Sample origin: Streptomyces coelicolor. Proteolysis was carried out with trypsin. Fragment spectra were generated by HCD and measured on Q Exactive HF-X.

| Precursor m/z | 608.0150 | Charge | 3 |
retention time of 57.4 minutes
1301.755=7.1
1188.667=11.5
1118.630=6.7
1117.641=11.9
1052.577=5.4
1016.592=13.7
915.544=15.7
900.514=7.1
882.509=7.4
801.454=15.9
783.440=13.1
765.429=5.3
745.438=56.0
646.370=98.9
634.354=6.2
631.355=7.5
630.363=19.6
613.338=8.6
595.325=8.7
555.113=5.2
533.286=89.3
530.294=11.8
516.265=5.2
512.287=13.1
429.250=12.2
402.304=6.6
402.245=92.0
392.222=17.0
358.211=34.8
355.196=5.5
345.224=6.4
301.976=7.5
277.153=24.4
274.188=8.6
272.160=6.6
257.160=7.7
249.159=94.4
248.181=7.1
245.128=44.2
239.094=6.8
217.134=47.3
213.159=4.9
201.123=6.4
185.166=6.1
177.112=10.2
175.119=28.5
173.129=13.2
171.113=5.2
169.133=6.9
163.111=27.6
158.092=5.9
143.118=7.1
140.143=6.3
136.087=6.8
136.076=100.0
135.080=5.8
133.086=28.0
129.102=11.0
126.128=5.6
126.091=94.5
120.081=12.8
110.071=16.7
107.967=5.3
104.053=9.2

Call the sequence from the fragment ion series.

Precursor m/z 608.0150 at 3+ works out to 1821.023 Da neutral mass.

Stepping through the y ions from the C-terminus, beginning from water plus a proton (19.018):
y1 175.119: +156.101 = R
y2 274.188: +99.069 = V
y3 345.224: +71.036 = A
y4 402.245: +57.021 = G
y5 533.286: +131.041 = M
y6 646.370: +113.084 = L/I
y7 745.438: +99.068 = V
y? 915.544: +170.106 = perhaps A + V, or G + L/I (order unknown)
y? 1016.592: +101.048 = T
y? 1117.641: +101.049 = T
y? 1188.667: +71.026 = A
y? 1301.755: +113.088 = L/I
From the last y ion to the whole peptide (MH+): 520.28 = an unread stretch

b series, read from the N-terminus, starting from a proton (1.007):
b2 277.153: +276.146 = perhaps L/I + Y (order unknown)
b? 634.354: +357.201 = an unread stretch

Between the cleavages of b 277.153 and y 1301.755, by the precursor mass: 244.13 = perhaps F + P, or L/I + M (order unknown)

What the steps support is <gap 276.146><gap 244.13>LATT<gap 170.106>VLMGAVR; they leave the rest open. L is written for L/I.

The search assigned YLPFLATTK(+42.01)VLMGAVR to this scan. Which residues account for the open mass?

276.146 Da is YL, whose residues add up to 276.147.
244.13 Da is PF, whose residues add up to 244.121.
170.106 Da is K(+42.01), whose residues add up to 170.106.
Its calculated mass is 1821.022 Da, and the precursor gives 1821.023.

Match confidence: 99%
Annotation:
  104.053 M immonium
  120.081 F immonium
  126.091 K(ac)-NH3 immonium
  136.076 Y immonium
  143.118 K(ac) immonium
  158.092 y(1)-NH3
  171.113 AV internal
  175.119 y(1)
  185.166 VL-CO internal
  213.159 VL internal
  217.134 PF-CO internal
  245.128 PF internal
  249.159 a(2)
  257.160 y(2)-NH3
  272.160 TK(+42.01) internal
  274.188 y(2)
  277.153 b(2)
  345.224 y(3)
  358.211 LPF internal
  402.245 y(4)
  429.250 PFLA internal
  530.294 b(9)-H2O++
  533.286 y(5)
  634.354 b(5)
  646.370 y(6)
  745.438 y(7)
  915.544 y(8)
  1016.592 y(9)
  1117.641 y(10)
  1188.667 y(11)
  1301.755 y(12)